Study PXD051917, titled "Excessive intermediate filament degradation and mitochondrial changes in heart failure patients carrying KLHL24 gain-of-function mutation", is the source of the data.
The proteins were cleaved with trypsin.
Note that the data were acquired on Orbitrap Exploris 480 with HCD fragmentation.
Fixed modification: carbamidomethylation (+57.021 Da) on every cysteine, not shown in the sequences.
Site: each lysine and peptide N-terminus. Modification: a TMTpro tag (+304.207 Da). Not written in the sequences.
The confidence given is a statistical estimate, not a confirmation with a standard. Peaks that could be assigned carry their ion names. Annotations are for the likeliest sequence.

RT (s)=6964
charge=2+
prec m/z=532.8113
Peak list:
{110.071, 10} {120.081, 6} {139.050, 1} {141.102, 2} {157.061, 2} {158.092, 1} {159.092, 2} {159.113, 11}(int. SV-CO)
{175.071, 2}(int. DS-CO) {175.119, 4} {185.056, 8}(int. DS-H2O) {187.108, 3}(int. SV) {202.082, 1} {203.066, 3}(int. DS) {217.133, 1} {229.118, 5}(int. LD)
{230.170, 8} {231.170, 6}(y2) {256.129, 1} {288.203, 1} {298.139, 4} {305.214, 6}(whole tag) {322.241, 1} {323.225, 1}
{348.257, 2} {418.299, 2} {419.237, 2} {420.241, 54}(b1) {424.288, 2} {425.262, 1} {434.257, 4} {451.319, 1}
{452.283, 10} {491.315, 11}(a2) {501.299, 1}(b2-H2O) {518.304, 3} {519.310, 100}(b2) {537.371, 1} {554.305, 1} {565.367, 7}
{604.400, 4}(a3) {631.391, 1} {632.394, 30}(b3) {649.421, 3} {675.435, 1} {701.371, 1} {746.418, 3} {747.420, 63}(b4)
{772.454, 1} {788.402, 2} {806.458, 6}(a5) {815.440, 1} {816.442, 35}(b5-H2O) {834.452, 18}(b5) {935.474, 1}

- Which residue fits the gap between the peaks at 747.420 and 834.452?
  gap=87.032; residue=serine (S); residue mass=87.032

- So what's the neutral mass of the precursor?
  The value is 1063.608 Da, the product of (m/z − 1.00728) and 2.

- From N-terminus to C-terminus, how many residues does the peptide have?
  7 residues long.

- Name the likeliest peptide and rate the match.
  DVLDSVL
Assignment confidence: probable
Further peaks fit a co-eluting peptide: FLPFSFEHIR (3+, m/z 532.97): y1 175.119, y2 288.203, y3 425.262, y4 554.305, b2 565.367, y5 701.371, y6 788.402, y7 935.474